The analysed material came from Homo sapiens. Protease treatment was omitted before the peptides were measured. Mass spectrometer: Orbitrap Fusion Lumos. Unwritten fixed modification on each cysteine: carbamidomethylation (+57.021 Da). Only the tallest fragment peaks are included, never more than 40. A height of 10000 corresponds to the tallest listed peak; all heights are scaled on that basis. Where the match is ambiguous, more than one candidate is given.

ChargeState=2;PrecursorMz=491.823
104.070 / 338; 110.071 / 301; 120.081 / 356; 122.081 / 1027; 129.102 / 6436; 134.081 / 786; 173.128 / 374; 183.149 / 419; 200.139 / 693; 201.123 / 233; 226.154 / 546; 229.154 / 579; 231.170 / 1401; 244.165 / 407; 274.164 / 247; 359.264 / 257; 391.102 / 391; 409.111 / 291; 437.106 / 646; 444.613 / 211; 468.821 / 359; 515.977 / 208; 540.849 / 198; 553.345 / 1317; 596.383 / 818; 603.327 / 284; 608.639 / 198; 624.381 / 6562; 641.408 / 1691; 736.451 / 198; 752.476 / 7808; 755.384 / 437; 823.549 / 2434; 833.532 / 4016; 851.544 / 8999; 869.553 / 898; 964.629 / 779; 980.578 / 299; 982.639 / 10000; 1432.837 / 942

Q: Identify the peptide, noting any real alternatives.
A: {"RPVSLAKVL": 0.99}

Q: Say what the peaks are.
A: internal-SL-28 at 173.13, internal-AK at 200.14, internal-SL at 201.12, y2 at 231.17, y3 at 359.26, b5 at 553.35, a6 at 596.38, b6 at 624.38, b7 at 752.48, a8 at 823.55, b8-18 at 833.53, b8 at 851.54, p at 982.64